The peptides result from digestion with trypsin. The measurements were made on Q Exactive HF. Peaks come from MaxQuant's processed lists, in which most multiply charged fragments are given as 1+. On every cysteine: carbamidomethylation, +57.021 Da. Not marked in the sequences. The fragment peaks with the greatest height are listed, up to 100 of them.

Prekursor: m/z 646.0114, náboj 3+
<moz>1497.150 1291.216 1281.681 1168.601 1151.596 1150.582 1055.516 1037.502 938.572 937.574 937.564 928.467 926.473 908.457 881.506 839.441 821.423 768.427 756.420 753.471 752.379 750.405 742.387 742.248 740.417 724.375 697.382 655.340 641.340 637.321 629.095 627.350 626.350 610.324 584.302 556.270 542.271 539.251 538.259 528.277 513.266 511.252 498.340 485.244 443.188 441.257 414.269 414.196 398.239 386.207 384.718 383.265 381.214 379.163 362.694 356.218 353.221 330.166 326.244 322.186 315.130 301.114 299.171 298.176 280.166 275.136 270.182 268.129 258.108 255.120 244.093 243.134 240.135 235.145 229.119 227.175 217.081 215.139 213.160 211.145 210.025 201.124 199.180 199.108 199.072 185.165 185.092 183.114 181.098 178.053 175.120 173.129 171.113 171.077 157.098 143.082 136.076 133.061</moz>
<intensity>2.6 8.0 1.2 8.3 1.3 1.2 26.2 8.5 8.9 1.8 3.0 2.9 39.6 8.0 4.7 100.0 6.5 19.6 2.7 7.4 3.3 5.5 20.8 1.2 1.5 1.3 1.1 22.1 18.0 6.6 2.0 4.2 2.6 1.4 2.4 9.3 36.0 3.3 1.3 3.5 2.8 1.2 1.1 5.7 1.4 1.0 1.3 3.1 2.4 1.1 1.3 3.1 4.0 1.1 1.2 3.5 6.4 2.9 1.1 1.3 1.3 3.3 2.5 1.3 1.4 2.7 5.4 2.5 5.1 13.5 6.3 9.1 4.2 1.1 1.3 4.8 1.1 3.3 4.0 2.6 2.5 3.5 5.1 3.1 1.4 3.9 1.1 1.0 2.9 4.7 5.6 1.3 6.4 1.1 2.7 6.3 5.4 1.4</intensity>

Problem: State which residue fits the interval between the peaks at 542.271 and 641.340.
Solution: The step is 99.069; valine (V) has residue mass 99.068 and matches it.

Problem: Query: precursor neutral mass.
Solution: (m/z − 1.00728) × 3 = 1935.012 Da.

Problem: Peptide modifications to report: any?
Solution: Yes, the peptide bears deamidation on Q10.

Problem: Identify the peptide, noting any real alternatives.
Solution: AADQGLVILQ(deam)SPTVGYFR
Match confidence: very high, 99%
Also possible: none

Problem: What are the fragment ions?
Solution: 136.08: imm. Y, 143.08: b2, 157.10: internal-VG, 171.11: internal-GL, 173.13: internal-TV-CO, 175.12: y1, 181.10: internal-PT-H2O, 183.11: internal-TV-H2O, 185.09: internal-SP, 185.17: internal-LV-CO, 199.07: internal-Q(deam)S-H2O, 199.11: internal-PT, 199.18: internal-IL-CO, 201.12: internal-TV, 213.16: internal-LV, 215.14: internal-LQ(deam)-CO, 217.08: internal-Q(deam)S, 227.18: internal-IL, 243.13: internal-LQ(deam), 244.09: internal-DQ, 258.11: b3, 270.18: internal-GLV, 280.17: internal-PTV-H2O, 298.18: internal-PTV, 299.17: internal-QGL, 301.11: internal-DQG, 315.13: internal-ADQ, 322.19: y2, 326.24: internal-LVI, 330.17: internal-LQ(deam)S, 356.22: internal-ILQ(deam), 362.69: y6-H2O++, 383.27: internal-GLVI, 398.24: internal-QGLV, 414.20: internal-DQGL, 443.19: b5, 528.28: a6, 538.26: b6-H2O, 539.25: b6-NH3, 542.27: y4, 556.27: b6, 627.35: a7, 641.34: y5, 655.34: b7, 724.38: y6-H2O, 742.39: y6, 768.43: b8, 821.42: y7-H2O, 839.44: y7, 881.51: b9, 908.46: y8-H2O, 926.47: y8, 1037.50: y9-H2O, 1055.52: y9, 1150.58: y10-H2O, 1168.60: y10, 1281.68: y11

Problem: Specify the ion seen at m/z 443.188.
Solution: The peak at m/z 443.188 is assigned to b5, which represents the first 5 residues (AADQG), charge 1+.

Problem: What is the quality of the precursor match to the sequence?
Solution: By calculation the m/z is 646.0107, which means an error of +1.1 ppm.

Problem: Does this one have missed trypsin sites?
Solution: Count: 0.